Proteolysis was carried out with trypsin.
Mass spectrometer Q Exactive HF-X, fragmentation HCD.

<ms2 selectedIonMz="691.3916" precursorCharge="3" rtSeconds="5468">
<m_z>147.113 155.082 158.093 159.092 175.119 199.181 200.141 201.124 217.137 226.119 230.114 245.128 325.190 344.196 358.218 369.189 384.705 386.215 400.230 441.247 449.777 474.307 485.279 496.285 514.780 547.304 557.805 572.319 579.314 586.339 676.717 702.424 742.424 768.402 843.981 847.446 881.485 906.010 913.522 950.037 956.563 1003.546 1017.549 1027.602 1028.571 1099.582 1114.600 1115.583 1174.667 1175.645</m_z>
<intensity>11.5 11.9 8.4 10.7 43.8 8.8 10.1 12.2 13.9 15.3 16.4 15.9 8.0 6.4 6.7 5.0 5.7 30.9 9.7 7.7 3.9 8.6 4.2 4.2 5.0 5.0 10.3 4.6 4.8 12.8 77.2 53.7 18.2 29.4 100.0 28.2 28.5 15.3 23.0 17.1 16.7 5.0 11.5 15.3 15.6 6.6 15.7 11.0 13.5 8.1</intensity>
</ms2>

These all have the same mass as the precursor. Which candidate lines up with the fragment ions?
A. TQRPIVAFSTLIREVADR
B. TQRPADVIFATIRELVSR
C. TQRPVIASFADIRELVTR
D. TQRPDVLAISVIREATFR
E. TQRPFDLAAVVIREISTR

B

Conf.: 99%
Marked peaks: 175.119 y1, 474.307 y4, 702.424 y12(2+), 843.981 y15(2+), 230.114 b2, 386.215 b3, 768.402 b7, 384.705 b7(2+), 881.485 b8, 441.247 b8(2+), 514.780 b9(2+), 1099.582 b10, 906.010 b16(2+), 158.093 y1-NH3, 245.128 y2-NH3, 344.196 y3-NH3, 742.424 y6-NH3, 956.563 y8-NH3, 1027.602 y9-NH3, 1174.667 y10-NH3, 913.522 y16-NH3(2+), 369.189 b3-NH3, 358.218 a3